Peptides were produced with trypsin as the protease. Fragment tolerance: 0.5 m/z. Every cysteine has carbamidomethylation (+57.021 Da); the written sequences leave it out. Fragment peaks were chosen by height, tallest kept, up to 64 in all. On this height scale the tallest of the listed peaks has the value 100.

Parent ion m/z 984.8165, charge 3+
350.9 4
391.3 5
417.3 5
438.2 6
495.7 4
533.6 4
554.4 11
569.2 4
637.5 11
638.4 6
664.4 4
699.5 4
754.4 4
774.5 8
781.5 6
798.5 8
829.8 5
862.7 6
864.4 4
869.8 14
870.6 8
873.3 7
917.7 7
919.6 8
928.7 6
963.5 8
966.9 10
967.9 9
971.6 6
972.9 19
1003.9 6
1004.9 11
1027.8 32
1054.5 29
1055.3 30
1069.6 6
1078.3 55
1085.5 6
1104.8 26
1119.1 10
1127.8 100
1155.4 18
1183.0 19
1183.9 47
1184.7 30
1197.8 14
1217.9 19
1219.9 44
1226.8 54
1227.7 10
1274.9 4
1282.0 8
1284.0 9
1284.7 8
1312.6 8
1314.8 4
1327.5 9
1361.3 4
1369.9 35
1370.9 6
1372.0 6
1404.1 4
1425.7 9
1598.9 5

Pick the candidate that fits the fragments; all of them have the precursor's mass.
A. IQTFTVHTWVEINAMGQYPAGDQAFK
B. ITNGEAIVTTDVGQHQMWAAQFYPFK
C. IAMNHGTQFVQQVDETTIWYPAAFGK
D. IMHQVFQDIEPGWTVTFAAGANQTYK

Which one? B, ITNGEAIVTTDVGQHQMWAAQFYPFK. For the b and y ions, the match counts are 6 for A, 19 for B, 3 for C and 4 for D.

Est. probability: 98%
Ions assigned: 1127.8 y19(2+); 1078.3 y18(2+); 1183.9 y20(2+); 1219.9 y21(2+); 1369.9 y24(2+); 1027.8 y17(2+); 869.8 y14(2+) or y23-H2O(3+); 554.4 y4; 1284.0 y22(2+); 1312.6 y23(2+); 1282.0 b23(2+); 919.6 y15(2+); 798.5 b8; 971.6 y8; 781.5 b8-NH3; 391.3 y3; 569.2 b6-NH3; 699.5 b7